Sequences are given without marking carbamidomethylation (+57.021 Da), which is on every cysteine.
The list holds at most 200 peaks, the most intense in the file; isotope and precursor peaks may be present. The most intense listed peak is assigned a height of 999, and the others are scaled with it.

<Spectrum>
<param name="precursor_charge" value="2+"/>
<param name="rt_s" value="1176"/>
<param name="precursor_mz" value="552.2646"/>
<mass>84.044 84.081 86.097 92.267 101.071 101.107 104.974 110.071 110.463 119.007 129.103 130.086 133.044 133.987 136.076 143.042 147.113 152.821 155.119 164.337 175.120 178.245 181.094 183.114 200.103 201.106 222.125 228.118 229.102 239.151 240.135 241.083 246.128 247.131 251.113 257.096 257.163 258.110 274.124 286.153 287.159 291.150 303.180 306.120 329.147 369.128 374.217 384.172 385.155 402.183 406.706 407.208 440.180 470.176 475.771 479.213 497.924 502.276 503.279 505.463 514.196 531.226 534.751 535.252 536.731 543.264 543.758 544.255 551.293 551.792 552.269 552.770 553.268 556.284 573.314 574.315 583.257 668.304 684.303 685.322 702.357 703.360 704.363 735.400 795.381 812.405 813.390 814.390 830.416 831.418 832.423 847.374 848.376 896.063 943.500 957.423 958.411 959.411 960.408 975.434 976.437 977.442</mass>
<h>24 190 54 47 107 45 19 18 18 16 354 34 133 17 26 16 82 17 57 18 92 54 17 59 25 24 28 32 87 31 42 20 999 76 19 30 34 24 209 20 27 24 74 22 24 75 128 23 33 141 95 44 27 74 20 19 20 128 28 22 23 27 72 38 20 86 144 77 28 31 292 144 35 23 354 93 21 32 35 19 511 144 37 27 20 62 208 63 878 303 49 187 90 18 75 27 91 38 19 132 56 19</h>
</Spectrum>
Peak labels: 175.120 (y1+), 303.180 (y2+), 374.217 (y3+), 502.276 (y4+), 573.314 (y5+), 287.159 (y5++), 702.357 (y6+), 830.416 (y7+), 943.500 (y8+), 274.124 (b2+), 402.183 (b3+), 531.226 (b4+), 286.153 (y2-NH3+), 556.284 (y5-NH3+), 812.405 (y7-H2O+), 813.390 (y7-NH3+), 406.706 (y7-H2O++), 384.172 (b3-H2O+), 385.155 (b3-NH3+), 514.196 (b4-NH3+), 133.044 (a1+), 246.128 (a2+), 543.264 (precursor-H2O++), 543.758 (precursor-NH3++), 552.269 (precursor++), 200.103 (internal AQ), 258.110 (internal QE), 329.147 (internal QEA), 84.044 (imm(E-H2O)), 86.097 (imm(L/I)), 101.071 (imm(Q)), 247.131 (a2+ 13C), 407.208 (y7-H2O++ 13C), 503.279 (y4+ 13C), 544.255 (precursor-NH3++ 13C), 552.770 (precursor++ 13C), 553.268 (precursor++ 13C2), 574.315 (y5+ 13C), 703.360 (y6+ 13C), 704.363 (y6+ 13C2), 814.390 (y7-NH3+ 13C), 831.418 (y7+ 13C), 832.423 (y7+ 13C2)
Peptide: CLQEAQAQR 0.99
Formula: C43H74N16O16S; Calculated monoisotopic mass: 1102.5189 Da; Error: -3.9 ppm; Matched intensity: 69%; Bond coverage: 8 of 8; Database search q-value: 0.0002; From protein: 2-amino-3-ketobutyrate coenzyme A ligase (kbl, A0A2G9II59); Location: 163-171; Observed mass: 1102.515 Da; Residues the ladder does not order: none

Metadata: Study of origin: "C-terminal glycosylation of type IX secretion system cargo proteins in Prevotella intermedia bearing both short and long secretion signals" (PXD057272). Biological source: Prevotella intermedia ATCC 25611 = DSM 20706. Sample conditions: strain: ATCC 25611; medium: brain-heart infusion and tryptic soy broth with hemin, vitamin K and cysteine; time: 24 h growth. Proteins were digested with trypsin. The instrument was Orbitrap Fusion Lumos, and the fragmentation method was HCD.